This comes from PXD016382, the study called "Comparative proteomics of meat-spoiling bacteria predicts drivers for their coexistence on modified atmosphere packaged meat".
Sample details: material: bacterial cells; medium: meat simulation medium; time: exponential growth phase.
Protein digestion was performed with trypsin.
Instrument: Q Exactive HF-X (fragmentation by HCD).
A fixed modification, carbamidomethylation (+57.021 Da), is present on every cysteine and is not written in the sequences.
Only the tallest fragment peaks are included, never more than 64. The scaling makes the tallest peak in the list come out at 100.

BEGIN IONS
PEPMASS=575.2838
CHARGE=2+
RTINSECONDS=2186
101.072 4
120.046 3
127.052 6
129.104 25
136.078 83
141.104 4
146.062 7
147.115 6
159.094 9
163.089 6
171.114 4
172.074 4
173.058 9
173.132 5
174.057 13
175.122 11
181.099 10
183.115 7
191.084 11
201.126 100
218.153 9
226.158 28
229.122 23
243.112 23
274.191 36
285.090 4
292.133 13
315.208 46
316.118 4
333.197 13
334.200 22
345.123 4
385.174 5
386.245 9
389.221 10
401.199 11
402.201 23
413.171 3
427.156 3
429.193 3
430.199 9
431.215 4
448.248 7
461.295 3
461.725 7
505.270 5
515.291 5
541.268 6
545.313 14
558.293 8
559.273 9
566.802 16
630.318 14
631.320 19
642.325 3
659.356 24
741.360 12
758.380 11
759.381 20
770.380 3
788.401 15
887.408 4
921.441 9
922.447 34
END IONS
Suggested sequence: DLYQDEAPKA
Posterior probability: 99%
Elemental formula: C50H76N12O19
Precursor mass error: +15.7 ppm
Intensity explained: 36%
Bond coverage: 7 of 9
From protein: UPF0342 protein BTBSAS_90085 (yheA, A0A1D2L2L8)
Protein positions: 110-119
Protein's organism: Brochothrix thermosphacta
Fragment annotation: 201.126 [a2], 136.078 [imm(Y)], 315.208 [y3], 229.122 [b2], 630.318 [y6], 758.380 [y7], 218.153 [y2], 386.245 [y4], 921.441 [y8], 515.291 [y5], 101.072 [imm(Q)], 316.118 [int DEA], 413.171 [int DEAP]